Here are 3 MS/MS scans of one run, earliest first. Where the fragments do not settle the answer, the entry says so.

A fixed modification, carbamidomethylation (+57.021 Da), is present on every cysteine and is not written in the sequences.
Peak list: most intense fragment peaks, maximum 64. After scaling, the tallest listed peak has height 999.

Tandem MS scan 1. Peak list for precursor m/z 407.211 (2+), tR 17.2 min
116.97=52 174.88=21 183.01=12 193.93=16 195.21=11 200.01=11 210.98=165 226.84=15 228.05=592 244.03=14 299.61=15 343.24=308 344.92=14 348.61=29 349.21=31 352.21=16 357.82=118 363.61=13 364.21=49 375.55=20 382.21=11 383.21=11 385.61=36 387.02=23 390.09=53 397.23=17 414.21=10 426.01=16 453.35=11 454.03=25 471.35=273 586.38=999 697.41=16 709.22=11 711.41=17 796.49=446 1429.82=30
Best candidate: VQDGAPAR
Conf.: 98%
Bond coverage: 3 of 7; Residues the ladder does not order: G4-R8
Peak annotations: 210.98 b2-NH3, 228.05 b2, 343.24 y3 or b3, 348.61 y7-H2O++, 357.82 y7++, 382.21 b4-H2O, 383.21 b4-NH3, 471.35 y5, 586.38 y6

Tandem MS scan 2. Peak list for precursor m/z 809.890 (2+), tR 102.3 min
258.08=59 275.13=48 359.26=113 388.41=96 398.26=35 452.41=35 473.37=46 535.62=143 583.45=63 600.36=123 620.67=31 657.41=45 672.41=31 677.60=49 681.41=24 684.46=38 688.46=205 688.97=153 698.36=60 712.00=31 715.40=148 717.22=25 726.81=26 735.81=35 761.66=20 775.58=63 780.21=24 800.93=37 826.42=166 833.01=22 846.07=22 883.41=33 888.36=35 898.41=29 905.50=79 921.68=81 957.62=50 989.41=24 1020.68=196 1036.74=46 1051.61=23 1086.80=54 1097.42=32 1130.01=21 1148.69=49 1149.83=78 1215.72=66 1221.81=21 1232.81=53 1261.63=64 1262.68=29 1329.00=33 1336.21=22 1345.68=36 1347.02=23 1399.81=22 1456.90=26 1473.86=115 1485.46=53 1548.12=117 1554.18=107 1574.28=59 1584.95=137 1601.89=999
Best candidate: TPAQANDFPGFIANR
Conf.: 70%
Peak annotations: 398.26 b4, 452.41 b5-NH3, 473.37 y4, 583.45 b6, 620.67 y5, 677.60 y6, 681.41 b7-NH3, 698.36 b7, 921.68 y8, 1036.74 y9, 1221.81 y11

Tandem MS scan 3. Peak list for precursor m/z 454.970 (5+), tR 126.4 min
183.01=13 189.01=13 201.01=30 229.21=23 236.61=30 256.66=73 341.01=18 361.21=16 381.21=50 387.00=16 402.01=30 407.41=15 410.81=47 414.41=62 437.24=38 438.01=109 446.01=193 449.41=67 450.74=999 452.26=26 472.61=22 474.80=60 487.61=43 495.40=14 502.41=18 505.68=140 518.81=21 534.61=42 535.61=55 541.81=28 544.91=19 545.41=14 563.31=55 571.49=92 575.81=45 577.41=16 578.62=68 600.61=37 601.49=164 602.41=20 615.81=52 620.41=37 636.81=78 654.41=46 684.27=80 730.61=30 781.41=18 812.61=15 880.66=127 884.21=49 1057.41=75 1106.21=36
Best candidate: not identified

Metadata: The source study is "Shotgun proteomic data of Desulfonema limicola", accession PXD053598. The sample was prepared from Desulfonema limicola str. Jadebusen. The sample: strain: Jadebusen; material: cells; extract: whole-cell urea/thiourea lysate, tryptic in-solution digest (shotgun). Digestion enzyme: trypsin. Spectra from Bruker Daltonics amaZon series. Low-resolution MS/MS; allow 0.5 m/z on fragment masses.